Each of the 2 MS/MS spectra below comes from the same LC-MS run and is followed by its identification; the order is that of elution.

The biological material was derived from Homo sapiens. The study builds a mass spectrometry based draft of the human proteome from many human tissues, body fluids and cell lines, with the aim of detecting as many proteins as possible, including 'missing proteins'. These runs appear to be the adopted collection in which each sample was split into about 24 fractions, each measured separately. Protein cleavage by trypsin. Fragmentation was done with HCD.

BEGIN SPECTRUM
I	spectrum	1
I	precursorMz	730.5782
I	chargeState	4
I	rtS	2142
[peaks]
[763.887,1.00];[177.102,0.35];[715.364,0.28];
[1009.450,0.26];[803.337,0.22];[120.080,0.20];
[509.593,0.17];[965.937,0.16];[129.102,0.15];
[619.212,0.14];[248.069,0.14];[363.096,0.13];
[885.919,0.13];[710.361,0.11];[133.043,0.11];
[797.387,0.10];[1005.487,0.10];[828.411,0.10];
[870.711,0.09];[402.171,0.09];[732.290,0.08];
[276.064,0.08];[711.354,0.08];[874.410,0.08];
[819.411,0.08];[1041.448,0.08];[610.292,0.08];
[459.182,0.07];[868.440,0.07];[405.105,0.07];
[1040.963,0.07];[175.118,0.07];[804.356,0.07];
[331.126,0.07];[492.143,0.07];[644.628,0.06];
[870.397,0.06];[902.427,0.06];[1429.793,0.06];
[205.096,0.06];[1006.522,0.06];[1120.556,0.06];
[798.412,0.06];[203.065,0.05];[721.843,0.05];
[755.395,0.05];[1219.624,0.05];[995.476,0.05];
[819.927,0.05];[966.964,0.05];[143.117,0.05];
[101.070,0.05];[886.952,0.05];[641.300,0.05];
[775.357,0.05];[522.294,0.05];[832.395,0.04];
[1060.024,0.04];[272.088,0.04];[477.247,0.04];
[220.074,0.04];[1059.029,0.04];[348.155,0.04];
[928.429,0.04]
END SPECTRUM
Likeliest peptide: SDQQC(cam)LAVSC(cam)DEPPIVDHASPETAHR
Reliability: 0.99
Fragment ions: {"immonium Q": 101.07, "immonium C(cam)": 133.04, "y1": 175.12, "b2": 203.07, "int SC(cam)-CO": 220.07, "int SC(cam)": 248.07, "int C(cam)D": 276.06, "b3": 331.13, "int SC(cam)D": 363.10, "int C(cam)DE": 405.11, "b4": 459.18, "y13+++": 477.25, "y14+++": 509.59, "int PPIVD": 522.29, "y11++": 610.29, "b5": 619.21, "y6": 710.36, "y13++": 715.36, "b6": 732.29, "y14++": 763.89, "y7": 797.39, "b7": 803.34, "y15-H2O++": 819.41, "y15++": 828.41, "y8": 868.44, "y16++": 885.92, "y17++": 965.94, "y9": 1005.49, "y18++": 1009.45}

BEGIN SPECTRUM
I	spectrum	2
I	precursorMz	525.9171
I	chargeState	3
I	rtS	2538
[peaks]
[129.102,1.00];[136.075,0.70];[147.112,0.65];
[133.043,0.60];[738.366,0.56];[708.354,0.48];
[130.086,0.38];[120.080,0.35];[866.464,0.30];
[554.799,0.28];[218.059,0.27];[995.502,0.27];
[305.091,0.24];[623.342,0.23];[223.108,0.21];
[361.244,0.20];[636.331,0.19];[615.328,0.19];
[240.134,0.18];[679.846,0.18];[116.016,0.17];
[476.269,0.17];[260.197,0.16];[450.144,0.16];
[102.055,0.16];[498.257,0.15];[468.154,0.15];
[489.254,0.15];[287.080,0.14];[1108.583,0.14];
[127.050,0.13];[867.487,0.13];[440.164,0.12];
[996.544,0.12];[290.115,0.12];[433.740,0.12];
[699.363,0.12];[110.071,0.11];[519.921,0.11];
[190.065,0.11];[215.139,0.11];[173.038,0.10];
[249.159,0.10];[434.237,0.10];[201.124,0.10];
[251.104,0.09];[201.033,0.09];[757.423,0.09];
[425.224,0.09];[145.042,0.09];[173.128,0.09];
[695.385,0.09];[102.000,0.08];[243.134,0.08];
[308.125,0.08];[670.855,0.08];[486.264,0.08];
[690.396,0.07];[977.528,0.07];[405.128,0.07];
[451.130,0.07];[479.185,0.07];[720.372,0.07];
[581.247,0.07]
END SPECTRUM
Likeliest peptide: C(cam)GSYLEKDFDTLK
Reliability: 0.99
Fragment ions: {"immonium E": 102.06, "immonium F": 120.08, "y1-H2O": 129.10, "y1-NH3": 130.09, "a1": 133.04, "immonium Y": 136.08, "y1": 147.11, "a2": 190.07, "int TL": 215.14, "b2": 218.06, "int SY-CO": 223.11, "int LE": 243.13, "int SY": 251.10, "y2": 260.20, "b3-H2O": 287.08, "int GSY-H2O": 290.12, "b3": 305.09, "int GSY": 308.13, "y3": 361.24, "y7-NH3++": 425.22, "y7++": 433.74, "b4-H2O": 450.14, "b4": 468.15, "y4": 476.27, "y8-H2O++": 489.25, "y8++": 498.26, "p-H2O+++": 519.92, "y9++": 554.80, "b5": 581.25, "y5": 623.34, "y10++": 636.33, "y11++": 679.85, "y12-H2O++": 699.36, "y12++": 708.35, "y6": 738.37, "y7": 866.46, "y8": 995.50, "y9": 1108.58}